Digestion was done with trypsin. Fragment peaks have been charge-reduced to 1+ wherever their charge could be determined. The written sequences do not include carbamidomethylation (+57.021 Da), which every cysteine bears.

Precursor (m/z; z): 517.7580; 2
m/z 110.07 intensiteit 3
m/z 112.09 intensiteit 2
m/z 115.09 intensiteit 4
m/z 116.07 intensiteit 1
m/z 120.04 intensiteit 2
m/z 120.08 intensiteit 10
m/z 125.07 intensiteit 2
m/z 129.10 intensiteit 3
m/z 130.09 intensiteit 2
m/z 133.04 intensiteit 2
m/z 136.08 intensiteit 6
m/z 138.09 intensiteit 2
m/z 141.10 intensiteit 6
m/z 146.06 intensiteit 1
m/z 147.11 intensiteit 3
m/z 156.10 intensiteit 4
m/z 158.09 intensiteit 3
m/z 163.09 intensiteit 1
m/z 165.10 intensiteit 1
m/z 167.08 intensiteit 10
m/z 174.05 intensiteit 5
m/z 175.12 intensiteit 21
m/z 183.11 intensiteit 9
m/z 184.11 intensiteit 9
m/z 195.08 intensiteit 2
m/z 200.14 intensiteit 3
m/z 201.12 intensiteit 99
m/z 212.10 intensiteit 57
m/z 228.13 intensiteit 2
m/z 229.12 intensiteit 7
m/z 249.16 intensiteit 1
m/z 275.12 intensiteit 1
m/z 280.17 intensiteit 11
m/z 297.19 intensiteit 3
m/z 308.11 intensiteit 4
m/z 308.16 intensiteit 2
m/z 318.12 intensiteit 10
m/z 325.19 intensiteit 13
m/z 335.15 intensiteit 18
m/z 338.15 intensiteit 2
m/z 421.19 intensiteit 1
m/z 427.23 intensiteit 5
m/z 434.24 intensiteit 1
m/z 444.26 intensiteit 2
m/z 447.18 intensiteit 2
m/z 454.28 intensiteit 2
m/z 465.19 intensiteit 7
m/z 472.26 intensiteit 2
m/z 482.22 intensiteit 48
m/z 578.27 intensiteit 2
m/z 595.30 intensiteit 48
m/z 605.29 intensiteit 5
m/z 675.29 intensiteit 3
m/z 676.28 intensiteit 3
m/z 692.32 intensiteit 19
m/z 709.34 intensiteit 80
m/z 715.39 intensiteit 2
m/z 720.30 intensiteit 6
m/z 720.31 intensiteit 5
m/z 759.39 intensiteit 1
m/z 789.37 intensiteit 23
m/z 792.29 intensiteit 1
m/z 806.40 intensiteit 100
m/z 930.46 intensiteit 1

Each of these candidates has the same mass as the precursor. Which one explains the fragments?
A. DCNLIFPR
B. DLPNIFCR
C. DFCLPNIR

The answer is B.

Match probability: 99%
Peak identities:
mz,ion
806.40,y6
201.12,a2
709.34,y5
212.10,internal-PN
595.30,y4
482.22,y3
789.37,y6-NH3
175.12,y1
692.32,y5-NH3
335.15,y2
325.19,internal-LPN
318.12,y2-NH3
120.08,immonium F
184.11,internal-PN-CO
465.19,y3-NH3
229.12,b2
308.11,internal-FC
158.09,y1-NH3
200.14,internal-NI-CO
228.13,internal-NI
472.26,internal-PNIF
133.04,immonium C(cam)
578.27,y4-NH3
112.09,immonium R-NH3
308.16,b3-H2O
421.19,internal-IFC